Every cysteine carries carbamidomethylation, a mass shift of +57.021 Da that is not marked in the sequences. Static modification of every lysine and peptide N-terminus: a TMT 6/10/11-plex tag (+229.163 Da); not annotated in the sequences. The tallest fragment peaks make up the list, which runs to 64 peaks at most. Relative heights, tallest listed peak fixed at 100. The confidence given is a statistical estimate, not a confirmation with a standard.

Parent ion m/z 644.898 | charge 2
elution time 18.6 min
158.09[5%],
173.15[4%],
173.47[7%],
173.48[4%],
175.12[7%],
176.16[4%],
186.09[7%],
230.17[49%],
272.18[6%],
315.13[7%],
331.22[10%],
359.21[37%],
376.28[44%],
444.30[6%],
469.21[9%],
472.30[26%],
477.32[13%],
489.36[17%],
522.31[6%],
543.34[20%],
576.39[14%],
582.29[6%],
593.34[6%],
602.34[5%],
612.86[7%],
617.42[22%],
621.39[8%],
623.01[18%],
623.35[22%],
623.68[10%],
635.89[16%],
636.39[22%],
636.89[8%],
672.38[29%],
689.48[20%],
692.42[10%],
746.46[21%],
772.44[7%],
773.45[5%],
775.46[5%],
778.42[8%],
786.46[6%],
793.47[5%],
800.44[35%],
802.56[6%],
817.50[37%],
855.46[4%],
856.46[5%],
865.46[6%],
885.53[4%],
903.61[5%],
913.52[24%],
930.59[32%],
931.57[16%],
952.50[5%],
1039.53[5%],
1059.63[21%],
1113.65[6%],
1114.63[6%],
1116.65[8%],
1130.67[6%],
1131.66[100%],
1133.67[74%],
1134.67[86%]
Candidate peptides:
1) ELAEQLK, fairly confident, 95%
Formula: C52[13C]8H103N11[15N]2O17 | Monoisotopic mass: 1287.7804 Da | Cleavages seen: 6 of 6 | Residues the ladder does not order: none
Ion assignments:
158.09[5%] = none,
173.15[4%] = none,
173.47[7%] = none,
173.48[4%] = none,
175.12[7%] = none,
176.16[4%] = none,
186.09[7%] = none,
230.17[49%] = intact tag,
272.18[6%] = none,
315.13[7%] = none,
331.22[10%] = a(1),
359.21[37%] = b(1),
376.28[44%] = y(1),
444.30[6%] = a(2),
469.21[9%] = none,
472.30[26%] = b(2),
477.32[13%] = none,
489.36[17%] = y(2),
522.31[6%] = none,
543.34[20%] = b(3),
576.39[14%] = none,
582.29[6%] = none,
593.34[6%] = none,
602.34[5%] = none,
612.86[7%] = none,
617.42[22%] = y(3),
621.39[8%] = none,
623.01[18%] = none,
623.35[22%] = none,
623.68[10%] = none,
635.89[16%] = p-H2O++,
636.39[22%] = p-H2O++ M+1,
636.89[8%] = none,
672.38[29%] = b(4),
689.48[20%] = none,
692.42[10%] = none,
746.46[21%] = y(4),
772.44[7%] = none,
773.45[5%] = none,
775.46[5%] = none,
778.42[8%] = none,
786.46[6%] = none,
793.47[5%] = none,
800.44[35%] = b(5),
802.56[6%] = none,
817.50[37%] = y(5),
855.46[4%] = none,
856.46[5%] = none,
865.46[6%] = none,
885.53[4%] = a(6),
903.61[5%] = none,
913.52[24%] = b(6),
930.59[32%] = y(6),
931.57[16%] = none,
952.50[5%] = none,
1039.53[5%] = none,
1059.63[21%] = none,
1113.65[6%] = none,
1114.63[6%] = none,
1116.65[8%] = none,
1130.67[6%] = none,
1131.66[100%] = none,
1133.67[74%] = none,
1134.67[86%] = none

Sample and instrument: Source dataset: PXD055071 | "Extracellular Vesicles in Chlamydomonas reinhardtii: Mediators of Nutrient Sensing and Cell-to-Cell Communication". The sample material stems from Chlamydomonas reinhardtii. Sample details: material: extracellular vesicles from culture medium. The peptides come from proteins digested with trypsin. Instrument: Orbitrap Fusion, HCD.